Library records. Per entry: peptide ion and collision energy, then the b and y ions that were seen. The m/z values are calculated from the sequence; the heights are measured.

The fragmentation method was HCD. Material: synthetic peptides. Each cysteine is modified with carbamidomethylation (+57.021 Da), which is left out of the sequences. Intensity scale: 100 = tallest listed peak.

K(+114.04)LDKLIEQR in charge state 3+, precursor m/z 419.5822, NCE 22
175.12 4 y1
216.61 2 y3²⁺
273.16 14 y4²⁺
303.18 25 y2
329.70 6 y5²⁺
356.23 7 b2
356.72 13 b5²⁺
393.75 7 y6²⁺
413.26 16 b6²⁺
432.22 100 y3
451.26 30 y7²⁺
471.26 8 b3
477.78 4 b7²⁺
507.80 22 y8²⁺
545.30 50 y4
599.35 24 b4
658.39 12 y5
712.44 37 b5
825.52 2 b6
901.51 3 y7

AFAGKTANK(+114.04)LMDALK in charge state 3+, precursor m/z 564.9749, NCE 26
147.11 4 y1
219.11 17 b2
260.20 1 y2
290.15 2 b3
331.23 2 y3
446.26 2 y4
502.27 1 b9²⁺
559.31 6 y9²⁺
577.30 6 y5
647.35 1 b7
673.88 3 y11²⁺
690.39 5 y6
702.39 24 y12²⁺
737.91 100 y13²⁺
761.39 1 b8
773.91 1 b14²⁺
811.44 6 y14²⁺
932.52 1 y7
1218.65 1 y10

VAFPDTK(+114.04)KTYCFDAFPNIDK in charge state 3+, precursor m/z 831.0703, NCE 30
147.11 12 y1
171.11 43 b2
262.14 11 y2
318.18 8 b3
375.22 8 y3
586.32 76 y5
733.39 24 y6
804.43 24 y7
919.45 30 y8
930.95 6 y14²⁺
981.47 26 y15²⁺
1038.99 13 y16²⁺
1058.99 6 b17²⁺
1066.52 33 y9
1087.51 100 y17²⁺
1161.05 10 y18²⁺
1196.57 8 y19²⁺
1226.55 20 y10
1389.61 8 y11

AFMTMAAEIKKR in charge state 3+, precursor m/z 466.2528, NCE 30
175.12 57 y1
219.11 66 b2
272.70 3 y4²⁺
303.21 10 y2
372.74 10 y6²⁺
408.26 29 y7²⁺
431.31 15 y3
473.78 45 y8²⁺
524.30 100 y9²⁺
544.39 15 y4
589.82 100 y10²⁺
663.36 11 y11²⁺
673.44 23 y5
744.47 31 y6
815.51 44 y7
946.55 22 y8
1047.60 8 y9

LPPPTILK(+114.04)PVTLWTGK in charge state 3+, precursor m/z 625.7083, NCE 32
147.11 3 y1
204.13 6 y2
211.14 24 b2
305.18 14 y3
308.20 3 b3
451.26 19 y8²⁺
491.26 15 y4
506.30 9 b5
572.33 8 y9²⁺
604.35 9 y5
619.38 19 b6
685.41 1 y11²⁺
705.39 33 y6
732.47 12 b7
784.46 9 y13²⁺
804.46 12 y7
832.99 85 y14²⁺
881.52 7 y15²⁺
901.51 100 y8
974.60 7 b8
1143.65 5 y9
1256.74 4 y10
1369.82 1 y11
1470.87 1 y12

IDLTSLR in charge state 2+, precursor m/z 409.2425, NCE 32
175.12 22 y1
229.12 29 b2
288.20 3 y2
342.20 1 b3
375.24 17 y3
476.28 46 y4
589.37 84 y5
704.39 100 y6

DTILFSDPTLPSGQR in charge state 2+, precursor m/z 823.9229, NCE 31
175.12 4 y1
217.08 8 b2
330.17 35 b3
360.20 1 y3
428.24 3 y8²⁺
443.25 16 b4
447.23 1 y4
544.28 40 y5
590.32 3 b5
657.37 5 y6
677.35 1 b6
758.42 3 y7
855.47 100 y8
970.50 13 y9
990.48 1 b9
1057.53 34 y10
1204.60 29 y11
1317.68 11 y12